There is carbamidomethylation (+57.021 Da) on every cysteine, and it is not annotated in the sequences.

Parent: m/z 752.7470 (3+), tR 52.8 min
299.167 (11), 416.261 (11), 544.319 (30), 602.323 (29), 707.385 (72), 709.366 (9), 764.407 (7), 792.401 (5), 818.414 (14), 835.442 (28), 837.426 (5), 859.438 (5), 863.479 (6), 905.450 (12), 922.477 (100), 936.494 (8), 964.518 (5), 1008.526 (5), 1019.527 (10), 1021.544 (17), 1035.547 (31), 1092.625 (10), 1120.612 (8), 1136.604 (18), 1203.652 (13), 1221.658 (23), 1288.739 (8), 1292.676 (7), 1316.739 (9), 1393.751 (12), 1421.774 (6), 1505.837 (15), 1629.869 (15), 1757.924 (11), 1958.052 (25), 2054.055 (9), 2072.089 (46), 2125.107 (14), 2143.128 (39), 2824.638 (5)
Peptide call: IANLSGAHVTGVTISQYQIQR, confident
Share of listed intensity explained: 84%
Bonds covered: 16 of 20
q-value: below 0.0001
Precursor neutral mass: 2255.219 Da
Order not fixed by the main ion series: L4-S5, G6-A7, I19-R21
Ions assigned:
- y3, 416.261
- y4, 544.319
- y5, 707.385
- y6, 835.442
- y7, 922.477
- y8, 1035.547
- y9, 1136.604
- y12, 1393.751
- y14, 1629.869
- y16, 1757.924
- y18, 1958.052
- y19, 2072.089
- y20, 2143.128
- b8, 764.407
- b9, 863.479
- b10, 964.518
- b11, 1021.544
- b12, 1120.612
- b13, 1221.658
- b15, 1421.774
- y6-NH3, 818.414
- y7-NH3, 905.450
- y20-H2O, 2125.107
- b13-H2O, 1203.652
- b13-H2O++, 602.323
- b14-H2O, 1316.739

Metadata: Sample: Adineta vaga. Conditions of this sample: material: whole animal soluble protein extract. The proteins underwent trypsin digestion. Mass spectrometer used: timsTOF Pro.